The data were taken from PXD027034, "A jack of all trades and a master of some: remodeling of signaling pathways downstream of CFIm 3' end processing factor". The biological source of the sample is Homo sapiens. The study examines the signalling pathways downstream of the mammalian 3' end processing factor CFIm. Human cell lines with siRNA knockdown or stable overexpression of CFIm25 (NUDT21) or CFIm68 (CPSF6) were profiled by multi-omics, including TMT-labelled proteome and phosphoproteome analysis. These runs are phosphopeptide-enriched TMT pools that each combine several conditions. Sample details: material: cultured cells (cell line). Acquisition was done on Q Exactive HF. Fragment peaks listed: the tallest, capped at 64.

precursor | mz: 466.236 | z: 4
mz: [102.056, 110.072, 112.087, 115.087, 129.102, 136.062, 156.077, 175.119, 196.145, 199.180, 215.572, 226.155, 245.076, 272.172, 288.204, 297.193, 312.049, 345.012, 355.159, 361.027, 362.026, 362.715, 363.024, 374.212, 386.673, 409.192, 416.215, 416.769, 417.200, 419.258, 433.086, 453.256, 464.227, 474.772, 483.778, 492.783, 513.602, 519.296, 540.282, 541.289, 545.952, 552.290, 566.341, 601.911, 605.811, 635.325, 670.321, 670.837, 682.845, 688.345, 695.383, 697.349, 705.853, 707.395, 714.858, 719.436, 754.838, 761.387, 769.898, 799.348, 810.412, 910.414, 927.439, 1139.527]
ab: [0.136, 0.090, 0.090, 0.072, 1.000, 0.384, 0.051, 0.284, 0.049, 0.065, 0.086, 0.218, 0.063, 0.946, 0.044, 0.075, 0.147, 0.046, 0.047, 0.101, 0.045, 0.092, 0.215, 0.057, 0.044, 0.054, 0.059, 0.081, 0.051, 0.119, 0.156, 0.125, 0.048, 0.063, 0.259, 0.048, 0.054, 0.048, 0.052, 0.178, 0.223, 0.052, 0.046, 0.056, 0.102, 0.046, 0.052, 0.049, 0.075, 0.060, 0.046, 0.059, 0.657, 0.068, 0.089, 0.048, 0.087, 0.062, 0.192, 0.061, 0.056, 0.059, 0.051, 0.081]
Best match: KPKAEEDEILNRS(+79.97)PR, probability 99%
Elemental formula: C75H129N24O29P; Monoisotopic mass: 1860.9095 Da; Bond coverage: 6 of 14; Protein: Calnexin (CANX, P27824); Position in protein: 571-585; Measured neutral mass: 1860.915 Da
What each peak is: 272.172 = y2, 705.853 = y12-98^2, 175.119 = y1, 483.778 = y8-98^2, 226.155 = b2, 769.898 = y13-98^2, 541.289 = y9-98^2, 102.056 = E immonium, 419.258 = y7-98^2, 605.811 = y10-98^2, 362.715 = y6-98^2, 112.087 = R-17 immonium, 754.838 = y12^2, 297.193 = int(PKA), 245.076 = int(ED), 910.414 = b8-17, 927.439 = b8, 464.227 = b8^2, 355.159 = y5^2